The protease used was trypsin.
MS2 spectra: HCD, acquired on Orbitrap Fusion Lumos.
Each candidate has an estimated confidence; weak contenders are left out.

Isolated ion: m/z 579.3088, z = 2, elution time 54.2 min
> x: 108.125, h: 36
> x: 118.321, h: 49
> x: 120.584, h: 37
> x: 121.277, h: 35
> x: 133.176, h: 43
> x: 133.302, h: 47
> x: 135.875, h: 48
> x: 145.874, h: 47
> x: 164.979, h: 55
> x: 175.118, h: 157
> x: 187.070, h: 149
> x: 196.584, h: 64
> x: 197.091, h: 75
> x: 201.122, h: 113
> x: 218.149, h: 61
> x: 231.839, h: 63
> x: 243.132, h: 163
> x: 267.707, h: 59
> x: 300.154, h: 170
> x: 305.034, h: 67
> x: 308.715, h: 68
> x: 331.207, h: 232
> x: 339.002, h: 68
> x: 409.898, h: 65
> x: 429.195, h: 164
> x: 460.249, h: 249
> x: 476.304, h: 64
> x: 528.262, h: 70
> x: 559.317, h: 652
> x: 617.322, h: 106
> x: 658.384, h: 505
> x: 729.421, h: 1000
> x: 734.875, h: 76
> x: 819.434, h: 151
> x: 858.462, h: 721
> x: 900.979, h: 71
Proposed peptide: ADIEAVVEGVR (confidence 0.99)
PTMs: none
Elemental formula: C49H84N14O18
Cleavages seen: 8 of 10
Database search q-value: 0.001
Termini: one end was not made by the enzyme
Order taken from the database: A1-D2, G9-V10
Ion assignments:
> x: 108.125, h: 36, id: ?
> x: 118.321, h: 49, id: ?
> x: 120.584, h: 37, id: ?
> x: 121.277, h: 35, id: ?
> x: 133.176, h: 43, id: ?
> x: 133.302, h: 47, id: ?
> x: 135.875, h: 48, id: ?
> x: 145.874, h: 47, id: ?
> x: 164.979, h: 55, id: ?
> x: 175.118, h: 157, id: y(1)
> x: 187.070, h: 149, id: b(2)
> x: 196.584, h: 64, id: ?
> x: 197.091, h: 75, id: ?
> x: 201.122, h: 113, id: ?
> x: 218.149, h: 61, id: ?
> x: 231.839, h: 63, id: ?
> x: 243.132, h: 163, id: internal-IE
> x: 267.707, h: 59, id: ?
> x: 300.154, h: 170, id: b(3)
> x: 305.034, h: 67, id: ?
> x: 308.715, h: 68, id: ?
> x: 331.207, h: 232, id: y(3)
> x: 339.002, h: 68, id: ?
> x: 409.898, h: 65, id: ?
> x: 429.195, h: 164, id: b(4)
> x: 460.249, h: 249, id: y(4)
> x: 476.304, h: 64, id: ?
> x: 528.262, h: 70, id: ?
> x: 559.317, h: 652, id: y(5)
> x: 617.322, h: 106, id: ?
> x: 658.384, h: 505, id: y(6)
> x: 729.421, h: 1000, id: y(7)
> x: 734.875, h: 76, id: ?
> x: 819.434, h: 151, id: ?
> x: 858.462, h: 721, id: y(8)
> x: 900.979, h: 71, id: ?